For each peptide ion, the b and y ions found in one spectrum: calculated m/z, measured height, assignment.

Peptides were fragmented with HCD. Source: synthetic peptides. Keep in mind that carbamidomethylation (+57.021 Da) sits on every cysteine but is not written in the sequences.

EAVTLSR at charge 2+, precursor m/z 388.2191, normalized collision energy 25
175.119 5 y1
201.087 13 b2
238.645 7 y4^2
262.151 31 y2
288.179 6 y5^2
375.235 40 y3
476.283 100 y4
575.351 33 y5
646.388 5 y6

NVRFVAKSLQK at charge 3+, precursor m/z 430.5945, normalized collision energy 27
147.113 52 y1
185.614 2 b3^2
214.119 6 b2
259.148 8 b4^2
275.171 16 y2
302.195 16 y5^2
308.682 5 b5^2
337.713 17 y6^2
344.200 3 b6^2
370.220 12 b3
387.248 5 y7^2
388.255 12 y3
408.248 6 b7^2
451.764 17 b8^2
475.287 100 y4
508.306 17 b9^2
517.288 47 b4
538.832 38 y9^2
572.335 17 b10^2
588.367 36 y10^2
603.382 47 y5
616.357 59 b5
674.420 47 y6
687.394 92 b6
815.489 14 b7

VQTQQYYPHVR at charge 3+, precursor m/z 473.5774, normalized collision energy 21
175.119 3 y1
228.134 34 b2
254.653 10 y4^2
329.182 4 b3
336.185 4 y5^2
411.246 3 y3
417.716 3 y6^2
481.746 6 y7^2
508.299 44 y4
545.775 6 y8^2
585.299 6 b5
596.299 100 y9^2
660.328 16 y10^2
671.362 13 y5
748.362 9 b6
834.426 10 y6
962.484 13 y7

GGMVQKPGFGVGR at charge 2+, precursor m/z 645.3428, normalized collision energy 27
175.119 5 y1
232.140 3 y2
246.091 15 b3
345.159 15 b4
388.230 4 y4
409.238 4 y8^2
473.218 10 b5
473.267 5 y9^2
522.801 9 y10^2
588.321 7 y11^2
592.320 3 y6
601.313 4 b6
689.373 100 y7
817.468 24 y8
945.526 23 y9
1044.595 4 y10

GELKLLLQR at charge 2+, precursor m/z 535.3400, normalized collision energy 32
175.119 12 y1
187.071 19 b2
300.155 7 b3
303.178 8 y2
385.766 27 y6^2
416.262 20 y3
428.250 3 b4
442.308 34 y7^2
506.829 2 y8^2
529.346 56 y4
541.334 13 b5
642.430 100 y5
654.419 5 b6
767.503 3 b7
770.525 35 y6
883.609 10 y7